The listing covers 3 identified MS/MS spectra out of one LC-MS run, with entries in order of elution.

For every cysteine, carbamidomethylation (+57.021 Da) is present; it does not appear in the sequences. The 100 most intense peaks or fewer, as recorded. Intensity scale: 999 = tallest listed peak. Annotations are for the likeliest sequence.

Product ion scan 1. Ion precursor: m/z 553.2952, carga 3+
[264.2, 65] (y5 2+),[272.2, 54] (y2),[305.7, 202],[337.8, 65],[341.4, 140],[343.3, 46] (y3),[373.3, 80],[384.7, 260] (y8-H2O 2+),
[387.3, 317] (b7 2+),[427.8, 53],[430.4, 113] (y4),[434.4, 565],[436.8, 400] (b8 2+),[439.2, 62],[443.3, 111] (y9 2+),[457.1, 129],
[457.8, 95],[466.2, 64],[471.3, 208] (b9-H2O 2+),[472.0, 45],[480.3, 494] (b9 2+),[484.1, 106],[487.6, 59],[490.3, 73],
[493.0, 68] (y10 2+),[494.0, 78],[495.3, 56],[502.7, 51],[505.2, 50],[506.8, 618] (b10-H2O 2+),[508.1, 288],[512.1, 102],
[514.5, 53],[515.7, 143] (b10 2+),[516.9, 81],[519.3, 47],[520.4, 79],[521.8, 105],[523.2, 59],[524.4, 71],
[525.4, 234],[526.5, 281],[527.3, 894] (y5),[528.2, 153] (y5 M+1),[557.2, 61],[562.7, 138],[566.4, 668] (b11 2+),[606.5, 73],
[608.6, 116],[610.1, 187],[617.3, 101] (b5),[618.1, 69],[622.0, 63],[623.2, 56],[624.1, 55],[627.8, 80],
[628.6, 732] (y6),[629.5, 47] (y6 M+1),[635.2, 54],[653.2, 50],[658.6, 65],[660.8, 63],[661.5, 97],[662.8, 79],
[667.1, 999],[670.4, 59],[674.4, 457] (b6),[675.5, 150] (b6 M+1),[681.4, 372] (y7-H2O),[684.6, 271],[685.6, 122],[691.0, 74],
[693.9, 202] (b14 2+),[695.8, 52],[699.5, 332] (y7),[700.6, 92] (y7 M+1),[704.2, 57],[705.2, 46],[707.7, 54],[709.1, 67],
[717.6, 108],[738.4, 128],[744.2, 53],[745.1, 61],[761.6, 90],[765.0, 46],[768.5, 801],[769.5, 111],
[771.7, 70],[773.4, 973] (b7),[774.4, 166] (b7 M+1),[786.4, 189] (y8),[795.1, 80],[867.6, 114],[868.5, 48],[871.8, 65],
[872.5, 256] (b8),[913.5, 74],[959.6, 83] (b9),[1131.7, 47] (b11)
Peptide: REPYAGVVSATPSAPR (high, 99%)

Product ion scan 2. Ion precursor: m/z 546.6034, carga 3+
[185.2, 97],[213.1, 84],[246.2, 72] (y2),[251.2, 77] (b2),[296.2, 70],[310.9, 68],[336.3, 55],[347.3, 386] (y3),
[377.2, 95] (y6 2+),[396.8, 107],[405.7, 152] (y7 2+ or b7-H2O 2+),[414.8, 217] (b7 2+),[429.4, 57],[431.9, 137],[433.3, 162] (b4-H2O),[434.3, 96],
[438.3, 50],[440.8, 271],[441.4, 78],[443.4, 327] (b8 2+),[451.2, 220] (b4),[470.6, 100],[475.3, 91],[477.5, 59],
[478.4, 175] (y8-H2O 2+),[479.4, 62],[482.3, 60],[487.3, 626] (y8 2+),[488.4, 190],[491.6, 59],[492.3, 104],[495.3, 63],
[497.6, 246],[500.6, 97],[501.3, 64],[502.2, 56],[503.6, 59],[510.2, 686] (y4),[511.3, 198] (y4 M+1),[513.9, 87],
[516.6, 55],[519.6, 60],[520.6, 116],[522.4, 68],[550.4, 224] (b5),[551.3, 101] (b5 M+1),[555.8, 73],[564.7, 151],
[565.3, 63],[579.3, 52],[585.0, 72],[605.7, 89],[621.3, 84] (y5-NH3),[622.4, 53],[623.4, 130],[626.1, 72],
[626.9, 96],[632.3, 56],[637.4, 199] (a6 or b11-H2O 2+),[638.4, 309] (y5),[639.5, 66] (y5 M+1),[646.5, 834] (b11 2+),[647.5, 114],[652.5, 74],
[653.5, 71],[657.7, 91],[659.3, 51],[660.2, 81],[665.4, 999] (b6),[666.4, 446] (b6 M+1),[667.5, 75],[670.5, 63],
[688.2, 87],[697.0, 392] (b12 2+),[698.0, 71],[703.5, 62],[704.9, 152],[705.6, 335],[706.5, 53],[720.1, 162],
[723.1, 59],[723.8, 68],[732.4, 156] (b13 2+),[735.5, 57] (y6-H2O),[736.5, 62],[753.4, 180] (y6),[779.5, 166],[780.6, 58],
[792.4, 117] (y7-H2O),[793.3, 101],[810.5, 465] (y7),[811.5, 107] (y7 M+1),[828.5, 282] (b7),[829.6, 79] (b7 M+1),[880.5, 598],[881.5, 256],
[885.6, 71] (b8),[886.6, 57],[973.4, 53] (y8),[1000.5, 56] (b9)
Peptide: HLSLVDYGDQYTAR (high, 99%)

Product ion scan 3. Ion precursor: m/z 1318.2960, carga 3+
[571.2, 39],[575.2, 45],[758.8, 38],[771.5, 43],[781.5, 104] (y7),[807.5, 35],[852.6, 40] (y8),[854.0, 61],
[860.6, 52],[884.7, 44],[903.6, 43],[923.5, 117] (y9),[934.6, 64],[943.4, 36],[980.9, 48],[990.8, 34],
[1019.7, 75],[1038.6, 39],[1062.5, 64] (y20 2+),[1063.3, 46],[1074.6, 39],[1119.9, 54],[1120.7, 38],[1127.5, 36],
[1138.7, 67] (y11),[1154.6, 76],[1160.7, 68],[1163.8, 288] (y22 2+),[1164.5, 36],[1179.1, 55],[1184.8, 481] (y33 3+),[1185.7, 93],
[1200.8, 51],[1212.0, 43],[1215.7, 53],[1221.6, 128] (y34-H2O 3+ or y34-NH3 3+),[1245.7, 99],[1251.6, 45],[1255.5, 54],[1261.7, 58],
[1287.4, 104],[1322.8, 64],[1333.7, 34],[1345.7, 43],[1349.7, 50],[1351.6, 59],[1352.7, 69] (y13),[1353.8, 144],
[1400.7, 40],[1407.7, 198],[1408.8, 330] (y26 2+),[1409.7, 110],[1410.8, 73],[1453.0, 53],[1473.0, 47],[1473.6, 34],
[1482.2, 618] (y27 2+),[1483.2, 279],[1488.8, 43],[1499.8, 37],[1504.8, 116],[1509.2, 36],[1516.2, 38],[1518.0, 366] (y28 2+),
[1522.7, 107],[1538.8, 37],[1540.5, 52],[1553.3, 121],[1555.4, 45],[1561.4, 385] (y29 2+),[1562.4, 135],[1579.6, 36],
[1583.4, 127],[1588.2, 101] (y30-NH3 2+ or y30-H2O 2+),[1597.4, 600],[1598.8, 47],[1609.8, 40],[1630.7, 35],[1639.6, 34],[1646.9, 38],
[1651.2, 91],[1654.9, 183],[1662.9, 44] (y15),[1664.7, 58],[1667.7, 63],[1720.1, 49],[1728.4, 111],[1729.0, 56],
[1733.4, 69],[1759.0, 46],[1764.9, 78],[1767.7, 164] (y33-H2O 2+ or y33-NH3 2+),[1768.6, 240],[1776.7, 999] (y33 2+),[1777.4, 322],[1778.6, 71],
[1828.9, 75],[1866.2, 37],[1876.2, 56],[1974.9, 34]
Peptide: ATTQPFDASAFNVNYSDSGLFGFYTISQAAHAGEVIR (high, 99%)

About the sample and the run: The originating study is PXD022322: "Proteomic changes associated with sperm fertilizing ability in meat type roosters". Source species: Gallus gallus. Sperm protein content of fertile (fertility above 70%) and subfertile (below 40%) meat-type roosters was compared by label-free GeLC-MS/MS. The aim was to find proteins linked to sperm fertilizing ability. Conditions of this sample: material: spermatozoa. The digesting enzyme was trypsin. MS instrument: LTQ Orbitrap Velos. MS2 resolution: low (0.5 m/z tolerance).